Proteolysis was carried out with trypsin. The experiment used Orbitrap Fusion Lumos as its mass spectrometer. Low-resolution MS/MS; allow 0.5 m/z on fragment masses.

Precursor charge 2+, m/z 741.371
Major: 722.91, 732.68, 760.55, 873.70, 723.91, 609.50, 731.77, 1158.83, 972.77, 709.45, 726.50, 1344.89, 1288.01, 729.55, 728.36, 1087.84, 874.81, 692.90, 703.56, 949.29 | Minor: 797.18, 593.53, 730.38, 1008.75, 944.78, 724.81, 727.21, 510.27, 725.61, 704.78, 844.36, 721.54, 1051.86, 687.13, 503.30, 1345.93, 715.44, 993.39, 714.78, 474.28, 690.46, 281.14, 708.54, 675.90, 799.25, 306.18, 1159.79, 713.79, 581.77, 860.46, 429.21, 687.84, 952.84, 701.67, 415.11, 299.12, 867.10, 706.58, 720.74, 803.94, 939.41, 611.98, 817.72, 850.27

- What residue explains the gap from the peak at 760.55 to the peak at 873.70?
  A difference of 113.15 is observed; it matches leucine or isoleucine (L/I), residue mass 113.08.

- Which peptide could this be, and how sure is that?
  - HGEADVIGSAAEAVR [firm, 99%]

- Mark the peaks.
  703.56 y(7), 760.55 y(8), 873.70 y(9), 972.77 y(10), 1087.84 y(11), 1158.83 y(12), 1344.89 y(14), 510.27 b(5), 609.50 b(6), 1008.75 b(11), 732.68 p-H2O²⁺, 874.81 y(9) isotope, 1159.79 y(12) isotope, 1345.93 y(14) isotope

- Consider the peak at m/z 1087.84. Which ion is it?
  At m/z 1087.84: y(11), corresponding to the last 11 residues (DVIGSAAEAVR), charge 1+.

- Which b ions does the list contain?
  b5, b6 and b11.

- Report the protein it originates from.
  AIG1-type G domain-containing protein (SELMODRAFT_182672, D8SU20), residues 33 to 47 (shared; other genes: 1).